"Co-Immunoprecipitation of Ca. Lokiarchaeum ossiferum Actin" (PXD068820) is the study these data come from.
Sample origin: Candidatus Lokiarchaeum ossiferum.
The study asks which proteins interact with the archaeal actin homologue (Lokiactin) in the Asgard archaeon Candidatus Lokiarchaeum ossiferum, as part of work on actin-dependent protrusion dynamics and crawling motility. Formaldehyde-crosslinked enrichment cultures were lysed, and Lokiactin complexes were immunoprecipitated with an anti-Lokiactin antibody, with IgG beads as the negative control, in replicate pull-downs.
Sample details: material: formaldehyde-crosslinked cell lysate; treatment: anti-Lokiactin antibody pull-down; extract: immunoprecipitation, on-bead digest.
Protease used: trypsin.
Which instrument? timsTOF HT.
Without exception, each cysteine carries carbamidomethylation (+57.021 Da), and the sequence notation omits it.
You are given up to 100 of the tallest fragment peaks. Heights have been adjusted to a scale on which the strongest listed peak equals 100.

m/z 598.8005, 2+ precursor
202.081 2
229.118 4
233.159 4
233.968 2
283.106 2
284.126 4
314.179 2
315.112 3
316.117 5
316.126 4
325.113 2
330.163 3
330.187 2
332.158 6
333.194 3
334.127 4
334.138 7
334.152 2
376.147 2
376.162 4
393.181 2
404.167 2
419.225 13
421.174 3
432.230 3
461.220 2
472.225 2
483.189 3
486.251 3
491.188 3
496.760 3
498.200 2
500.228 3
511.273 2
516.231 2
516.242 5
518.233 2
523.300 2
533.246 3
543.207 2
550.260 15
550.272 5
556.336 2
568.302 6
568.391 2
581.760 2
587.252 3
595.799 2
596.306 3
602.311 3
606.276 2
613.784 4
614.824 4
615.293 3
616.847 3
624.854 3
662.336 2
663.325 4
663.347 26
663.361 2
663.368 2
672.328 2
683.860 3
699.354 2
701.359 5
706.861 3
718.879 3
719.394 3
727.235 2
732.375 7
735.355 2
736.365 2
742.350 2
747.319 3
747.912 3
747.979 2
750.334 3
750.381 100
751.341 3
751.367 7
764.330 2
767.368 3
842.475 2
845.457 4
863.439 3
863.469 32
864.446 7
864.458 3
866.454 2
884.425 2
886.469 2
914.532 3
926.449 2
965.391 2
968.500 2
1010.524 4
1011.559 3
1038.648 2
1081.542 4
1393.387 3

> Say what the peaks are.
y4: 419.225
y5 +M: 550.260
y6 +I: 663.347
y7 +S: 750.381
y8 +I: 863.469
y8 2+: 432.230
y9 +F: 1010.524
b3 +DAF: 334.138
y3-H2O: 314.179
y5-NH3: 533.246
y7-H2O: 732.375
y8-H2O: 845.457
y9-H2O 2+: 496.760
b3-H2O: 316.126
b5-H2O: 516.242
int. SN: 202.081

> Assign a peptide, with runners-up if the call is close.
- DAFISIMSNAK (confidence 0.99)

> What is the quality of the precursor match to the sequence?
Theory gives m/z 598.8026; the error is then -3.6 ppm.

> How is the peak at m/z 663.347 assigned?
The identity of the m/z 663.347 peak is y6: the last 6 residues (IMSNAK), charge 1+.

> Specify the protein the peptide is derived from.
Acetate--CoA ligase [ADP-forming] I (NEF87_001703, A0ABY6HPG9), residues 561 to 571.

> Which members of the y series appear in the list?
y4, y5, y6, y7, y8 and y9.